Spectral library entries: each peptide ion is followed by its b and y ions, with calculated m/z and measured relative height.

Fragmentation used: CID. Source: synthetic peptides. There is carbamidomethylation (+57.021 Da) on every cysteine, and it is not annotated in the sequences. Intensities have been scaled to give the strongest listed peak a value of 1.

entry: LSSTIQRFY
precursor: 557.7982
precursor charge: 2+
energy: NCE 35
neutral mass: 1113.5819
  182.081 / 0.12 = y1+
  201.123 / 0.12 = b2+
  329.150 / 0.20 = y2+
  363.700 / 0.04 = y5++
  389.203 / 0.07 = b4+
  393.727 / 0.05 = b7++
  457.740 / 0.45 = y7++
  467.261 / 0.52 = b8++
  485.251 / 0.40 = y3+
  501.256 / 0.07 = y8++
  502.287 / 0.23 = b5+
  613.309 / 1.00 = y4+
  630.346 / 0.08 = b6+
  726.393 / 0.29 = y5+
  786.447 / 0.30 = b7+
  827.441 / 0.16 = y6+
  914.473 / 0.49 = y7+
  933.515 / 0.31 = b8+
  1001.505 / 0.07 = y8+
$$$$

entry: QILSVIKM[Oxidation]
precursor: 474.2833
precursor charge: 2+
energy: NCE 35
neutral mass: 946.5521
  166.053 / 0.32 = y1+
  242.150 / 0.13 = b2+
  294.148 / 0.33 = y2+
  297.170 / 0.03 = y5++
  353.712 / 0.25 = y6++
  355.234 / 0.07 = b3+
  391.760 / 0.14 = b7++
  407.232 / 0.64 = y3+
  410.254 / 0.14 = y7++
  442.266 / 1.00 = b4+
  506.301 / 0.59 = y4+
  541.334 / 0.03 = b5+
  593.333 / 0.49 = y5+
  654.419 / 0.07 = b6+
  706.417 / 0.33 = y6+
  782.513 / 0.25 = b7+
$$$$

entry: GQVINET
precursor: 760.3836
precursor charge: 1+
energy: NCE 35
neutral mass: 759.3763
  285.156 / 0.12 = b3+
  363.151 / 0.07 = y3+
  398.240 / 0.18 = b4+
  476.235 / 0.21 = y4+
  512.283 / 0.29 = b5+
  575.304 / 0.14 = y5+
  641.325 / 1.00 = b6+
$$$$

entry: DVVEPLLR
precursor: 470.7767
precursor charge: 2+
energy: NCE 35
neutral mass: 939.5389
  175.119 / 0.01 = y1+
  215.103 / 0.39 = b2+
  249.674 / 0.01 = y4++
  314.171 / 0.20 = b3+
  363.729 / 0.35 = y6++
  443.214 / 0.24 = b4+
  498.340 / 0.48 = y4+
  627.382 / 0.50 = y5+
  726.451 / 1.00 = y6+
  766.435 / 0.02 = b7+
$$$$

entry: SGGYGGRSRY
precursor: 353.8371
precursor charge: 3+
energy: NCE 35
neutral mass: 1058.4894
  145.061 / 0.07 = b2+
  182.081 / 0.01 = y1+
  202.082 / 0.01 = b3+
  318.148 / 0.01 = b7++
  338.182 / 0.04 = y2+
  348.183 / 0.23 = y6++
  429.714 / 0.15 = y7++
  439.715 / 0.04 = b9++
  458.225 / 1.00 = y8++
  486.736 / 0.58 = y9++
$$$$

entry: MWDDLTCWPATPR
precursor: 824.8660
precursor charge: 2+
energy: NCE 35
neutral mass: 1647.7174
  272.172 / 0.16 = y2+
  318.127 / 0.03 = b2+
  373.219 / 0.07 = y3+
  433.154 / 0.03 = b3+
  444.257 / 0.03 = y4+
  541.309 / 1.00 = y5+
  548.181 / 0.06 = b4+
  661.265 / 0.10 = b5+
  727.389 / 0.37 = y6+
  759.346 / 0.06 = y12++
  762.313 / 0.09 = b6+
  887.419 / 0.29 = y7+
  922.343 / 0.14 = b7+
  988.467 / 0.39 = y8+
  1101.551 / 0.07 = y9+
  1108.423 / 0.45 = b8+
  1205.475 / 0.02 = b9+
  1216.578 / 0.07 = y10+
  1276.513 / 0.09 = b10+
  1331.605 / 0.15 = y11+
  1377.560 / 0.31 = b11+
$$$$

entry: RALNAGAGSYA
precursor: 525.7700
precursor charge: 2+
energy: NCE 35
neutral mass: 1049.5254
  253.118 / 0.05 = y2+
  397.172 / 0.05 = y4+
  455.272 / 0.07 = b4+
  468.209 / 1.00 = y5+
  481.246 / 0.16 = b10++
  654.368 / 0.07 = b7+
  711.390 / 0.02 = b8+
  798.422 / 0.09 = b9+
$$$$

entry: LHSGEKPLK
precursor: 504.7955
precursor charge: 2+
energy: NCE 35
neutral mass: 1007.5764
  251.150 / 0.62 = b2+
  338.182 / 0.06 = b3+
  357.250 / 0.05 = y3+
  375.201 / 0.02 = b7++
  431.743 / 0.12 = b8++
  448.253 / 0.22 = y8++
  485.345 / 0.09 = y4+
  524.246 / 0.05 = b5+
  614.387 / 0.02 = y5+
  652.341 / 0.03 = b6+
  671.409 / 0.09 = y6+
  749.394 / 0.03 = b7+
  758.441 / 1.00 = y7+
  862.478 / 0.08 = b8+
$$$$

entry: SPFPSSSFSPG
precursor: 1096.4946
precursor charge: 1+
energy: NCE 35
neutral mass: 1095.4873
  332.160 / 0.01 = b3+
  429.213 / 0.04 = b4+
  516.245 / 0.09 = b5+
  603.277 / 0.08 = b6+
  690.309 / 0.09 = b7+
  765.341 / 0.85 = y8+
  837.378 / 0.28 = b8+
  912.410 / 0.44 = y9+
  924.410 / 1.00 = b9+
  1009.463 / 0.02 = y10+
  1021.463 / 0.08 = b10+
$$$$

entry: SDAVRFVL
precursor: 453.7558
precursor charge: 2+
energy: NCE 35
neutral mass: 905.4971
  132.102 / 0.09 = y1+
  203.066 / 0.17 = b2+
  231.170 / 0.04 = y2+
  274.103 / 0.13 = b3+
  338.674 / 0.03 = b6++
  352.726 / 0.08 = y6++
  373.172 / 0.15 = b4+
  378.239 / 0.06 = y3+
  388.208 / 1.00 = b7++
  410.240 / 0.03 = y7++
  529.273 / 0.09 = b5+
  534.340 / 0.32 = y4+
  633.408 / 0.16 = y5+
  676.341 / 0.13 = b6+
  704.445 / 0.33 = y6+
  775.410 / 0.80 = b7+
$$$$